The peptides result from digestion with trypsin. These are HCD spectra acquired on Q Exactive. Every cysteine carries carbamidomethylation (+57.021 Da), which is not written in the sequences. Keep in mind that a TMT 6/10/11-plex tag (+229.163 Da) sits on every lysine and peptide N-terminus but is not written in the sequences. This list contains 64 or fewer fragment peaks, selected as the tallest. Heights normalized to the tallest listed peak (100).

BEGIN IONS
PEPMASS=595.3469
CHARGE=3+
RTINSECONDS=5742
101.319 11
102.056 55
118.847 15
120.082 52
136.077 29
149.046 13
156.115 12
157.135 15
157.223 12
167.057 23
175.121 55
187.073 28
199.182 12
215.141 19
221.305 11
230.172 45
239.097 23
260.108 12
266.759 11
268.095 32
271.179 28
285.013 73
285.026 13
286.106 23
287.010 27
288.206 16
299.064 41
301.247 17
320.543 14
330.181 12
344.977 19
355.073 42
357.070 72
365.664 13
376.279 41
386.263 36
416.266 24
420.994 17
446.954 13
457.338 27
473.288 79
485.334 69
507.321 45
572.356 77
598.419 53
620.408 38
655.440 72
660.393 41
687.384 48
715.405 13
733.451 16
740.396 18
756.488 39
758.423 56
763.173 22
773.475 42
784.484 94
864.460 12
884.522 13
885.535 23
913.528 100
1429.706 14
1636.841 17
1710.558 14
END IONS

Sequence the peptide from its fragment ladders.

Precursor m/z 595.3469 at 3+ works out to 1783.019 Da neutral mass.

y series, read from the C-terminus, starting from water plus a proton (19.018):
y1 175.121: +156.103 = R
y2 288.206: +113.085 = L/I
y(n) 416.266: +128.060 = perhaps Q, or A + G (order unknown)
y(n) 473.288: +57.022 = G
y(n) 572.356: +99.068 = V
y(n) 687.384: +115.028 = D
y(n) 758.423: +71.039 = A
Step from the last y ion to MH+: 1025.60 = an unread stretch

b ions read from the N-terminal end; the starting point is a proton (1.007):
b(n) 386.263: +385.256 = perhaps R, or G + V, after taking off the terminal +229.16 (order unknown)
b(n) 485.334: +99.071 = V
b(n) 598.419: +113.085 = L/I
b(n) 655.440: +57.021 = G
b(n) 784.484: +129.044 = E
b(n) 913.528: +129.044 = E

The complement of y 758.423 lies 113.08 from b 913.528: L/I

Result: [385.256]VLGEELADVG[128.060]LR, incomplete where a mass is shown. Read L as L or I.

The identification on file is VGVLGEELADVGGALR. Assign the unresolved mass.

385.256 Da is [TMT6plex]-VG, whose residues add up to 385.253.
128.060 Da is GA, whose residues add up to 128.059.
Peptide mass: 1783.004 Da (calculated).

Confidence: 0.99
Peak annotations:
| m/z | ion |
|---|---|
| 913.528 | b7+ |
| 784.484 | b6+ |
| 473.288 | y5+ |
| 572.356 | y6+ |
| 655.440 | b5+ |
| 485.334 | b3+ |
| 758.423 | y8+ |
| 102.056 | imm E |
| 175.121 | y1+ |
| 598.419 | b4+ |
| 687.384 | y7+ |
| 230.172 | cleaved tag |
| 756.488 | a6+ |
| 386.263 | b2+ |
| 271.179 | y2-NH3+ |
| 187.073 | int(GE) |
| 457.338 | a3+ |
| 416.266 | y4+ |
| 885.535 | a7+ |
| 301.247 | a1+ |
| 288.206 | y2+ |